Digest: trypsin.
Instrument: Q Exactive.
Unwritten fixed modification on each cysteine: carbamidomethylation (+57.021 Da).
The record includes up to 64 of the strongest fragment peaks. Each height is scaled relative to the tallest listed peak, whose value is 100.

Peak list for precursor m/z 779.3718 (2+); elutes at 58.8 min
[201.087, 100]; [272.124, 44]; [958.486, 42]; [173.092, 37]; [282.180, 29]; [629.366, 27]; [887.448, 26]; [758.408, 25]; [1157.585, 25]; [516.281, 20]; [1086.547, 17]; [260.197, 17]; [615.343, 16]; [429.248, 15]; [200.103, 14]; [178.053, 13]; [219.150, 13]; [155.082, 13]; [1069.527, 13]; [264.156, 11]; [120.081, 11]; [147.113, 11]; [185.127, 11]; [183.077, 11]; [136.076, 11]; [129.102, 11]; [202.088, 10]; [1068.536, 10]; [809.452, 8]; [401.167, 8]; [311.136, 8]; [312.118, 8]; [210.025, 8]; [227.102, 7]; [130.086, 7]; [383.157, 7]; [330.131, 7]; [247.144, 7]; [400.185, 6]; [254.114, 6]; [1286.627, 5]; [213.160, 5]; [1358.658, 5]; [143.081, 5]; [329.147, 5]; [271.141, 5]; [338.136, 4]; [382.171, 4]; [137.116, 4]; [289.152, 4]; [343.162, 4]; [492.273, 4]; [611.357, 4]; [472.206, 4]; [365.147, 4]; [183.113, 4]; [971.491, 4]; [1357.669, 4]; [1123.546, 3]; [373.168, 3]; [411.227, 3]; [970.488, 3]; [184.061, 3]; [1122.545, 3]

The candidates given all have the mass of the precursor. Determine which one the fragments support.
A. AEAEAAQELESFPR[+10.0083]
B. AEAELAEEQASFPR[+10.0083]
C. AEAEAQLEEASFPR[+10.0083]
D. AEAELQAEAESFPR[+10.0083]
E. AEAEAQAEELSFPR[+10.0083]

E = AEAEAQAEELSFPR[+10.0083].

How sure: 99%
Peak labels: 201.087 -> b2, 272.124 -> b3, 958.486 -> y8, 173.092 -> a2, 282.180 -> y2, 629.366 -> y5, 887.448 -> y7, 758.408 -> y6, 1157.585 -> y10, 516.281 -> y4, 1086.547 -> y9, 429.248 -> y3, 200.103 -> internal AQ, 1069.527 -> y9-NH3, 120.081 -> imm(F), 185.127 -> y1, 183.077 -> b2-H2O, 1068.536 -> y9-H2O, 401.167 -> b4, 311.136 -> internal EAQ-H2O, 312.118 -> internal EAE-H2O, 383.157 -> b4-H2O, 330.131 -> internal EAE, 400.185 -> internal AEAQ, 254.114 -> b3-H2O, 1286.627 -> y11, 329.147 -> internal EAQ, 271.141 -> internal AQA, 611.357 -> y5-H2O, 472.206 -> b5, 1357.669 -> y12